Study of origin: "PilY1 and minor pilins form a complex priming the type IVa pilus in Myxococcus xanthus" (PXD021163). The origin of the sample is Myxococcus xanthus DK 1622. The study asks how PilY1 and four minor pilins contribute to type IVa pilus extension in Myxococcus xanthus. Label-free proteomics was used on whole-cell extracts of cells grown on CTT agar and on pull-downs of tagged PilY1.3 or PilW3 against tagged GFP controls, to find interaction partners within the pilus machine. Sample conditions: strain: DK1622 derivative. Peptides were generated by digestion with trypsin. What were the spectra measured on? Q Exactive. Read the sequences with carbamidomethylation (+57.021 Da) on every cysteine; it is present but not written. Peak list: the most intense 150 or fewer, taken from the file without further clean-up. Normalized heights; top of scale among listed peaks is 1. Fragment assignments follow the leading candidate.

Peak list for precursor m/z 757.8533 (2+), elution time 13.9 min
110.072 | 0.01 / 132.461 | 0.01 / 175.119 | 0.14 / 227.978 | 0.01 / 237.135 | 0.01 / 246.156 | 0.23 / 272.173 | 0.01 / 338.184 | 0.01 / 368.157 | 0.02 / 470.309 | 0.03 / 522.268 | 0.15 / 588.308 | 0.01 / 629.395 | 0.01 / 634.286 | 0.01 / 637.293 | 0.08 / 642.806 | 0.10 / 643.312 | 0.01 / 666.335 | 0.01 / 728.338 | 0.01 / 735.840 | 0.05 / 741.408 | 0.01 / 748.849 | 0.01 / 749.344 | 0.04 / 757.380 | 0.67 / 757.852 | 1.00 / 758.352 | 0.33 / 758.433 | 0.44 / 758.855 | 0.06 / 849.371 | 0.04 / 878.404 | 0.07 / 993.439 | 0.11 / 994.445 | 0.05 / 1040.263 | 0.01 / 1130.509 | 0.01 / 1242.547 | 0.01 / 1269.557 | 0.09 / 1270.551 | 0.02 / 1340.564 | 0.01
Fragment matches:
m/z 110.072: imm. H
m/z 175.119: y1
m/z 246.156: y2
m/z 368.157: b3
m/z 522.268: y4
m/z 634.286: y11-NH3++
m/z 637.293: y5
m/z 642.806: y11++
m/z 643.312: y11++ 13C
m/z 666.335: b6
m/z 748.849: precursor-H2O++
m/z 749.344: precursor-NH3++
m/z 757.852: precursor++
m/z 758.352: precursor++ 13C
m/z 758.855: precursor++ 13C2
m/z 849.371: y7
m/z 878.404: b8
m/z 993.439: b9
m/z 994.445: b9 13C
m/z 1130.509: y10-NH3
m/z 1269.557: b11
m/z 1270.551: b11 13C
Match: TEHAARPDDFEAR
Match confidence: 0.99
Modifications: none
Precursor error: +0.7 ppm
Matched intensity: 66%
Bonds covered: 7 of 12
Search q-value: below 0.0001
Protein: Long-chain-fatty-acid--CoA ligase (MXAN_2959, Q1D855)
Protein positions: 176-188
Residues whose order the peaks leave open: T1-E2, A4-R6, P7-D8, F10-E11